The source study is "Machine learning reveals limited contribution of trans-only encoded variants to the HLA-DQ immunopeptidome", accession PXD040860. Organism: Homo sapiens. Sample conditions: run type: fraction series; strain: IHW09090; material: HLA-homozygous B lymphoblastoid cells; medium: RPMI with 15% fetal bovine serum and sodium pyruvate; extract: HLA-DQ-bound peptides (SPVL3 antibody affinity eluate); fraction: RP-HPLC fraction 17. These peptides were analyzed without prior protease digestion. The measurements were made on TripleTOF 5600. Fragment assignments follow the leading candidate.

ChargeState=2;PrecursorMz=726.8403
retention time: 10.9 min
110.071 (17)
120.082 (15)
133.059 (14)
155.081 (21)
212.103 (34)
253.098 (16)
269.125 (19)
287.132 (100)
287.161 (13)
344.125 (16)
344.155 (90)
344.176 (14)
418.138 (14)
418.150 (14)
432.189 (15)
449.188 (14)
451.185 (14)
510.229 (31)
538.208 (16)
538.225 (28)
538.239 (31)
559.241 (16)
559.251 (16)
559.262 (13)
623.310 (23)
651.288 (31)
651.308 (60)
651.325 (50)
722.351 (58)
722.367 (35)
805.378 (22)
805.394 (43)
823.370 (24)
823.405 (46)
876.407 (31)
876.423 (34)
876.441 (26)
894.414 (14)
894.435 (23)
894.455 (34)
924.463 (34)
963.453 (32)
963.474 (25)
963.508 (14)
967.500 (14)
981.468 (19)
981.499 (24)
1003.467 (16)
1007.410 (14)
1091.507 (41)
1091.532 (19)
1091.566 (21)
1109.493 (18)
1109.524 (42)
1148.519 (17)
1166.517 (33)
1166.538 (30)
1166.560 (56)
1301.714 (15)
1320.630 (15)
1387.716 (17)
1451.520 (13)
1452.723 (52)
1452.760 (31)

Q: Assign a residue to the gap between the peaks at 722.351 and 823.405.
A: The gap amounts to 101.054; the matching residue is threonine (T) at residue mass 101.048.

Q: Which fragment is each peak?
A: 133.059 -> y2 +GG | 287.132 -> y4 +PG | 344.155 -> y5 +G | 559.251 -> y7 +SQ | 538.225 -> b5 | 651.308 -> b6 +L | 722.351 -> b7 +A | 823.405 -> b8 +T | 894.435 -> b9 +A | 981.468 -> b10 +S | 1109.524 -> b11 +Q | 1166.538 -> b12 +G | 1320.630 -> b14 +PG | 269.125 -> y4-H2O | 805.378 -> b8-H2O | 876.423 -> b9-H2O | 963.453 -> b10-H2O | 1091.507 -> b11-H2O | 1148.519 -> b12-H2O | 510.229 -> a5 | 155.081 -> GP internal | 212.103 -> GPG internal | 110.071 -> imm H

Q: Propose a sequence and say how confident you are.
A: DAVDHLATASQGPGGG [0.99]

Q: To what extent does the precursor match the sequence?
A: The calculated m/z equals 726.8393; accordingly, the error equals +1.3 ppm.

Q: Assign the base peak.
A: The peak at m/z 287.132 belongs to y4, i.e. the last 4 residues (PGGG), charge 1+.

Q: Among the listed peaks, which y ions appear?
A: y2, y4, y5 and y7.